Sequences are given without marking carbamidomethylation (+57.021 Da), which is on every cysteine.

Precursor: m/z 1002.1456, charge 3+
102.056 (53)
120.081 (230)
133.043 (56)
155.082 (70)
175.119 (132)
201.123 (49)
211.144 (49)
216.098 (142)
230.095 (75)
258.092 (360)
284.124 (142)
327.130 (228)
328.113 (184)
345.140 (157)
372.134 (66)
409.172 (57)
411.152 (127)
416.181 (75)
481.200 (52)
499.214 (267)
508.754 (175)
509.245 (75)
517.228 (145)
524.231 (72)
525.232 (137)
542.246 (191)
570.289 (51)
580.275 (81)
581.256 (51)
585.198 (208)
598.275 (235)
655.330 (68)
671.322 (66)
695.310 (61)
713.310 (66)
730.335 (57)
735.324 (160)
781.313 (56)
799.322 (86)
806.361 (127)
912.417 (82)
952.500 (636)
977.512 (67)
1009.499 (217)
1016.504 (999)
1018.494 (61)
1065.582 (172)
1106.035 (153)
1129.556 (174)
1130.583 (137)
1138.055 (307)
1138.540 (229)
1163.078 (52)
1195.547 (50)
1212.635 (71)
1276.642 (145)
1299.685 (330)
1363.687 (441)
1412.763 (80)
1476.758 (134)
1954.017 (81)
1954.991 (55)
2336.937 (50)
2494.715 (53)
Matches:
- ATENTVNPCPDDTLISFLPLAHM[Oxidation]FER [90%]
Chemical formula: C131H202N34O43S2
Error: +1.4 ppm
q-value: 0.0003
Taxon: Homo sapiens
Observed mass: 3003.415 Da
Stretches of unproven order: A1-N4, V6-N7, P8-C9, P10-L14, F17-L18, P19-L20, M23-E25
Interpreted peaks: {"1016.504": "y8", "952.500": "y8-CH4SO", "1363.687": "y11", "258.092": "int PC", "1299.685": "y11-CH4SO", "1138.055": "y19²⁺", "499.214": "b5-H2O", "598.275": "y4", "120.081": "immonium F", "327.130": "int TEN-H2O", "1009.499": "y17²⁺", "585.198": "int PCPDD", "542.246": "int PDDTL", "328.113": "int PDD", "508.754": "y8²⁺", "1129.556": "y19-NH3²⁺", "1065.582": "y9-CH4SO", "735.324": "y5", "345.140": "int TEN", "1276.642": "y10", "517.228": "b5", "216.098": "int NT", "284.124": "b3-H2O", "1476.758": "y12", "175.119": "y1", "806.361": "y6", "1954.017": "y17-CH4SO", "1412.763": "y12-CH4SO", "416.181": "b4", "230.095": "int PC-CO", "155.082": "b2-H2O", "655.330": "int PDDTLI", "977.512": "y17-CH4SO²⁺", "713.310": "b7-NH3", "372.134": "int NPC", "730.335": "b7", "133.043": "immonium C(cam)", "102.056": "immonium E", "1195.547": "b22-NH3²⁺", "211.144": "int LP", "201.123": "int TV"}

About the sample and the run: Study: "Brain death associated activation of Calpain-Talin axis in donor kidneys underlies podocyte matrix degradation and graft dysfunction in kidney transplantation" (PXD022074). Organism(s): Homo sapiens. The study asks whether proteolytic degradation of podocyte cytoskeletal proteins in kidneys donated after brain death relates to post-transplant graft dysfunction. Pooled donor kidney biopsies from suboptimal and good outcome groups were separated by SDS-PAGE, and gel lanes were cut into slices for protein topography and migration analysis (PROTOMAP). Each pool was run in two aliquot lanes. The sample: run type: fraction series; material: kidney cortex biopsy, pooled; fraction: gel slice 10. The protease here was trypsin. Instrument of acquisition: Q Exactive HF.